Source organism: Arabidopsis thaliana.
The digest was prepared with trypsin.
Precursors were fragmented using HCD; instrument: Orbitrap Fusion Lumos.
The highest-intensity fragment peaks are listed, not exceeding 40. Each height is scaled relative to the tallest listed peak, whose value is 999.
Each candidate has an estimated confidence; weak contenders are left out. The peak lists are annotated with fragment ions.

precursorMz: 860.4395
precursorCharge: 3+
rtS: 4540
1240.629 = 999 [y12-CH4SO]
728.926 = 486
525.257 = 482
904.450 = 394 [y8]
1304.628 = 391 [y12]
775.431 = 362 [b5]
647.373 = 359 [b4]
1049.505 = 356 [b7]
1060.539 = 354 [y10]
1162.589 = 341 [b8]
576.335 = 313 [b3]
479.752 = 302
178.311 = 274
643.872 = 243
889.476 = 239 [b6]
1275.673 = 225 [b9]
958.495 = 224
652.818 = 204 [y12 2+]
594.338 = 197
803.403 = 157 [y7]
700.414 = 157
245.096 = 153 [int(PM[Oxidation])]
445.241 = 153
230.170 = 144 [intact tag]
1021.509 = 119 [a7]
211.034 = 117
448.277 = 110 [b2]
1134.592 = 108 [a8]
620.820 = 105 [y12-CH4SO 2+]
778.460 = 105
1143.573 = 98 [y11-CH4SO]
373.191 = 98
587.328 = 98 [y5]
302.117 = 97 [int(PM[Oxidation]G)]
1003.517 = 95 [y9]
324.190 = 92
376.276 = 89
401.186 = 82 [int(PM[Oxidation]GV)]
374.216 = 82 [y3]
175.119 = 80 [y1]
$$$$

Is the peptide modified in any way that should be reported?
Yes. The peptide carries the following: a TMT 6/10/11-plex tag on the N-terminus, carbamidomethylation on C7 and oxidation on M11.

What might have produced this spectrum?
[TMT6plex]-FAQAQNC[Carbamidomethyl]LLPM[Oxidation]GVTSENVAQR
Posterior probability: 99%

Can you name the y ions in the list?
y1, y3, y5, y7, y8, y9, y10 and y12.

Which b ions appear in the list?
b2, b3, b4, b5, b6, b7, b8 and b9.